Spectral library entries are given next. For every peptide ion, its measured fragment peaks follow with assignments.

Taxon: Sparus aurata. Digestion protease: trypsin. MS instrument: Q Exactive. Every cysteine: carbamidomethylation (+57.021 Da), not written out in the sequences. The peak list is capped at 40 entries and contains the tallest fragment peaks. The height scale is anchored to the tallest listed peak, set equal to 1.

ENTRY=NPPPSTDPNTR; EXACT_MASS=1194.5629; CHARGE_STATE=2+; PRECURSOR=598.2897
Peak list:
84.045 : 0.198, 84.082 : 0.135, 92.486 : 0.088, 101.072 : 0.376, 120.081 : 0.109, 126.055 : 0.093
129.103 : 0.165, 175.119 : 0.140 = y1, 184.108 : 0.369 = a2, 212.103 : 0.220 = b2, 230.130 : 0.143, 231.113 : 0.275
240.098 : 0.097, 248.140 : 0.171, 250.119 : 0.143, 259.108 : 0.096, 276.135 : 0.149, 292.129 : 0.133 = b3-NH3
309.157 : 0.107 = b3, 387.167 : 0.187, 444.216 : 0.177 = y8++, 465.214 : 0.153, 472.251 : 0.114, 487.264 : 1.000 = y4
492.742 : 0.745 = y9++, 498.221 : 0.147 = int(PPSTD), 536.249 : 0.115, 541.268 : 0.156 = y10++, 541.769 : 0.164 = y10++ M+1, 557.277 : 0.260
589.276 : 0.106, 600.311 : 0.230, 664.308 : 0.163, 692.325 : 0.093, 703.337 : 0.113 = y6, 711.341 : 0.089
775.341 : 0.099, 792.367 : 0.104, 887.424 : 0.411 = y8, 984.477 : 0.405 = y9
Estimated probability: 0.99

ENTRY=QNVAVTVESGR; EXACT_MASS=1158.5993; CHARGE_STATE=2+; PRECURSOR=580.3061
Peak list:
84.045 : 0.245 = imm. E-H2O, 84.081 : 0.467, 86.097 : 1.000, 92.487 : 0.245, 101.071 : 0.224 = a1, 110.071 : 0.338
110.561 : 0.141, 120.081 : 0.175, 129.066 : 0.140, 129.102 : 0.281, 130.086 : 0.253, 132.076 : 0.241
136.076 : 0.281, 143.118 : 0.257, 147.112 : 0.367, 173.128 : 0.287, 175.118 : 0.141 = y1, 185.165 : 0.204
197.103 : 0.158, 201.123 : 0.176, 206.805 : 0.140, 217.082 : 0.152, 225.098 : 0.314 = b2-H2O, 227.175 : 0.173
243.108 : 0.251 = b2, 297.156 : 0.250, 319.173 : 0.180 = y3, 325.150 : 0.418 = b3-NH3, 341.218 : 0.281, 342.176 : 0.146 = b3
344.196 : 0.166, 359.192 : 0.211, 396.187 : 0.284 = b4-NH3, 571.299 : 0.196 = prec-H2O++, 648.329 : 0.524 = y6, 735.097 : 0.144
747.397 : 0.371 = y7, 786.252 : 0.144, 818.435 : 0.480 = y8, 951.355 : 0.155
Estimated probability: 0.99